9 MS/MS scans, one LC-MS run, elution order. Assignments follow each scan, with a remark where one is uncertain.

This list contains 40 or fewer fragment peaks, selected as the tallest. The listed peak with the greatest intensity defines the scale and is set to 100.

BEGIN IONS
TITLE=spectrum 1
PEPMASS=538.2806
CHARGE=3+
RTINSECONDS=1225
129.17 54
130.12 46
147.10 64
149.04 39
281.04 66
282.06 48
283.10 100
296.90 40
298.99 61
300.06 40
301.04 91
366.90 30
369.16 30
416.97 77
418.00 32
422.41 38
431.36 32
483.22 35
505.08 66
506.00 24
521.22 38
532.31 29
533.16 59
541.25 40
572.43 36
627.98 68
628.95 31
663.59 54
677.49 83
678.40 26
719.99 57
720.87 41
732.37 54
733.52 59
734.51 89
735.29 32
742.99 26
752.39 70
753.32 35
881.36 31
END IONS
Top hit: (fo)-ARINGPDEC(cam)GRVIK (75%)
Measured neutral mass: 1611.820 Da
What each peak is: y1 147.10, b3 369.16, y7++ 431.36, b4 483.22, b9++ 521.22, precursor-H2O+++ 532.31, y5 572.43, b11++ 627.98, b12++ 677.49, y6 732.37, b7 752.39, b7 M+1 753.32, b8 881.36

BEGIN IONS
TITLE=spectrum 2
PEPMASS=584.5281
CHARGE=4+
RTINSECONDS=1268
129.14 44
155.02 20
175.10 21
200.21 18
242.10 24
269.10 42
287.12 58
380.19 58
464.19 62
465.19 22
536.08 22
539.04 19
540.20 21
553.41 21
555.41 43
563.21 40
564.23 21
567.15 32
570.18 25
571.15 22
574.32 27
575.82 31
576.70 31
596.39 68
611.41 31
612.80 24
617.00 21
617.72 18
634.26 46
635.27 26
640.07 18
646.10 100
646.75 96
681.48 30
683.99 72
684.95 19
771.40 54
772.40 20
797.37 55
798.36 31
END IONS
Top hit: (fo)-SGNLSEDDKHNNAKYAVSMAR (80%) or S(fo)GNLSEDDKHNNAKYAVSMAR (5%)
The site of the modification is ambiguous.
Measured neutral mass: 2334.083 Da
What each peak is for the first candidate: b2-H2O 155.02, y1 175.10, b3-H2O 269.10, b3 287.12, y4 464.19, y4 M+1 465.19, y5 563.21, y11++ 612.80, y16+++ 617.00, y6 634.26, y17+++ 646.10, y12++ 681.48, y18+++ 683.99, y7 797.37, y7 M+1 798.36

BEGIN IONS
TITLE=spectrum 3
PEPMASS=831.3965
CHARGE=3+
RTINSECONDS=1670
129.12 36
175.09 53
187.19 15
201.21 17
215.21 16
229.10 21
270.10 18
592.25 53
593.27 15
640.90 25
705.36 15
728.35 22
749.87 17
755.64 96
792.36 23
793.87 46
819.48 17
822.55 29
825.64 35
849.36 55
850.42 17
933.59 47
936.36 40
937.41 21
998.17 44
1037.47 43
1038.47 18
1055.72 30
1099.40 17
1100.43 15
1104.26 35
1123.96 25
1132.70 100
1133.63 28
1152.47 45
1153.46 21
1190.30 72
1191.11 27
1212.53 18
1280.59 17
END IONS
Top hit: IN(deam)GPDEC(cam)GRVIKDTSGSISNTDR (98%)
Calculated mass: 2491.1609 Da; Mass error: +2.7 ppm; Measured neutral mass: 2491.168 Da; Order taken from the database: C7-V10, S19-D22
What each peak is: y1 175.09, b2 229.10, y5 592.25, y5 M+1 593.27, y12++ 640.90, y6 705.36, b13++ 728.35, y21+++ 755.64, y7 792.36, y22+++ 793.87, b15++ 822.55, precursor-H2O+++ 825.64, y8 849.36, y8 M+1 850.42, y17++ 933.59, y9 936.36, y9 M+1 937.41, y18++ 998.17, y10 1037.47, y10 M+1 1038.47, y19++ 1055.72, b10 1099.40, y20++ 1104.26, y21-NH3++ or y21-H2O++ 1123.96, y21++ 1132.70, y11 1152.47, y11 M+1 1153.46, y22++ 1190.30, b11 1212.53, y12 1280.59

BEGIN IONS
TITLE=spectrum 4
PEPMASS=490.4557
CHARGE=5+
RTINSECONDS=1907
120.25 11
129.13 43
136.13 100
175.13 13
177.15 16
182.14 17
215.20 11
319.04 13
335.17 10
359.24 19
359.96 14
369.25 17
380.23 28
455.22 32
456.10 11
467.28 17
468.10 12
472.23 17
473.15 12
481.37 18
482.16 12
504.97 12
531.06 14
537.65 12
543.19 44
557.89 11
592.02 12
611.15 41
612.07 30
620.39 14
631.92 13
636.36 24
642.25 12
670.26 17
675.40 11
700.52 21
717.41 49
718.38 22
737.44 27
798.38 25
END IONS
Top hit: KGPN(deam)GYGFNLHSDKSKPGQFIR (85%)
Calculated mass: 2447.2346 Da; Mass error: +3.1 ppm; Measured neutral mass: 2447.242 Da; Order taken from the database: K1-G5, N9-L10, S12-D13, K14-K16, G18-I21
What each peak is: imm(F) 120.25, imm(Y) 136.13, y1 175.13, y6++ 359.24, b4-H2O 380.23, b5 455.22, b5 M+1 456.10, y9++ 531.06, y14+++ 543.19, y16+++ 611.15, y5 620.39, y11++ 631.92, b7 675.40, y12++ 700.52, y6 717.41, y6 M+1 718.38

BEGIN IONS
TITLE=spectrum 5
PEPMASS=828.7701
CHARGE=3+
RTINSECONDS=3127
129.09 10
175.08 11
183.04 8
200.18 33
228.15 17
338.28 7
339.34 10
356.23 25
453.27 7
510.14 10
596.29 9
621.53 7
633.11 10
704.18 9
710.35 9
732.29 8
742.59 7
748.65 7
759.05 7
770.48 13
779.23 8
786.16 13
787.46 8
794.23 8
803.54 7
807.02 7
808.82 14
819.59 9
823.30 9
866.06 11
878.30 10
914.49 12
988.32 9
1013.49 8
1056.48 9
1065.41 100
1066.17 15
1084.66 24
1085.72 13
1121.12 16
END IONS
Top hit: NLQPGS(fo)EYAVTLVAVKGNQQSPR (80%)
Measured neutral mass: 2483.288 Da
What each peak is: y1 175.08, a2 200.18, b2 228.15, b3-H2O 338.28, b3 356.23, b4 453.27, b5 510.14, b15++ or y7 786.16, y16++ 866.06, b17++ 878.30, y8 914.49, b9 or y18++ 988.32, y9 1013.49, y20++ 1065.41, y10 1084.66, y10 M+1 1085.72

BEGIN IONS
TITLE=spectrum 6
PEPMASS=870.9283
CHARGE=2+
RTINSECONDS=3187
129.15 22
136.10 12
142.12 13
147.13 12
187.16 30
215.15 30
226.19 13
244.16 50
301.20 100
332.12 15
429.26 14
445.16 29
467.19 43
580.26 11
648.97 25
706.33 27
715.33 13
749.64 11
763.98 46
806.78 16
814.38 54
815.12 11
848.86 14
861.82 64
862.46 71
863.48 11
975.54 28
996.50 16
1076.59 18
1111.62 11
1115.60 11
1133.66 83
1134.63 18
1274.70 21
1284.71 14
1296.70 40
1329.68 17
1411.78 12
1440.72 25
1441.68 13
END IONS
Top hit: no reliable match
Measured neutral mass: 1739.842 Da

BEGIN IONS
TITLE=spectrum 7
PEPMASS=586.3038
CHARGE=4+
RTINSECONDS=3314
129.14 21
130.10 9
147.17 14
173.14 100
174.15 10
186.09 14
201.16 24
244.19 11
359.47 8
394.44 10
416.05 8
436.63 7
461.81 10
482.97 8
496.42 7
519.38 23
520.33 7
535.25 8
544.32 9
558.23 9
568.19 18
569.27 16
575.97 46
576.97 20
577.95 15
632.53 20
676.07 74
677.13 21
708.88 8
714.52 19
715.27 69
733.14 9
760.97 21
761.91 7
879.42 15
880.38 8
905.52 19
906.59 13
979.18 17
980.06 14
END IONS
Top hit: SLGKFC(cam)EGLSILN(deam)RGSSGMTVK (95%)
Calculated mass: 2341.1770 Da; Mass error: +3.9 ppm; Measured neutral mass: 2341.186 Da; Order taken from the database: S1-L2, G3-K4, F5-E7, R14-S17, G18-V21
What each peak is: y1-H2O 129.14, y1 147.17, a2 173.14, b2 201.16, y12-H2O+++ 416.05, y9++ 461.81, y10++ 519.38, y5 535.25, y11++ 575.97, y12++ 632.53, y13++ 676.07, y15++ 760.97, b8 879.42, b8 M+1 880.38, y17++ or y9-NH3 905.52, y18++ 979.18

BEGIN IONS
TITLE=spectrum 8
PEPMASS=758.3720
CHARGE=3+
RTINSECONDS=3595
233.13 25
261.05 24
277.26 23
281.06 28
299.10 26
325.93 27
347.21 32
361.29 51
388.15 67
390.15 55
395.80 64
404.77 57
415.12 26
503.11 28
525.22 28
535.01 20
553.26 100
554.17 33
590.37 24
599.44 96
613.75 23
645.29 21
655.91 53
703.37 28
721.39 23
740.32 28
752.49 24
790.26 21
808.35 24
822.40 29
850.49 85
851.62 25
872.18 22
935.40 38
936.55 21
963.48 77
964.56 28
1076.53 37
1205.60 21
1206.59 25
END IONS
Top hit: RDSGHPASPYEIIFLRDS(fo)QG (80%)
Measured neutral mass: 2272.094 Da
What each peak is: b5++ 277.26, b6++ 325.93, b7++ 361.29, b8++ 404.77, a5 525.22, b10++ 535.01, b5 553.26, b5 M+1 554.17, y5 or b11-H2O++ 590.37, b11++ 599.44, b12++ 655.91, y6 703.37, b7 721.39, precursor-H2O+++ 752.49, b8 808.35, y7 850.49, y7 M+1 851.62, y8 963.48, y8 M+1 964.56, y9 1076.53, y10 1205.60

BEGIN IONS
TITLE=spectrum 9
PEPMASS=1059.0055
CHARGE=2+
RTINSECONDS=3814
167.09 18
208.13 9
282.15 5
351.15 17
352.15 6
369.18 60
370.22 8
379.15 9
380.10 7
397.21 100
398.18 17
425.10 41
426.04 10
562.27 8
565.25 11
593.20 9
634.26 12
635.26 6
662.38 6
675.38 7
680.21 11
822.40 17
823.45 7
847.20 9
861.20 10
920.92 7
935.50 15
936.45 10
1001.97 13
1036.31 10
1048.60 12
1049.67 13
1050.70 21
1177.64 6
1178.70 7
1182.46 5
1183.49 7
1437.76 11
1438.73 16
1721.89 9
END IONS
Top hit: DSGHPAS(fo)PYEIIFLRDSQG (75%) or (fo)-DSGHPASPYEIIFLRDSQG (10%)
The site of the modification is ambiguous.
Measured neutral mass: 2115.996 Da
What each peak is for the first candidate: a4 369.18, b4-H2O 379.15, b4 397.21, b4 M+1 398.18, y5 562.27, b6 565.25, y6 675.38, b7 680.21, y7 822.40, y7 M+1 823.45, y15++ 861.20, y8 935.50, y8 M+1 936.45, y18++ 1001.97, y9 1048.60, y10 1177.64, b11 1182.46, y12 1437.76

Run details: organism=Sus scrofa domesticus. Sample details: strain: Duroc; material: seminal plasma extracellular vesicles; method: nano-LC C18, Orbitrap Fusion Lumos, positive mode, data-dependent acquisition. The proteins were cleaved with trypsin. The data were collected using HCD fragmentation. Fragments were measured at unit resolution, so match them within 0.5 m/z.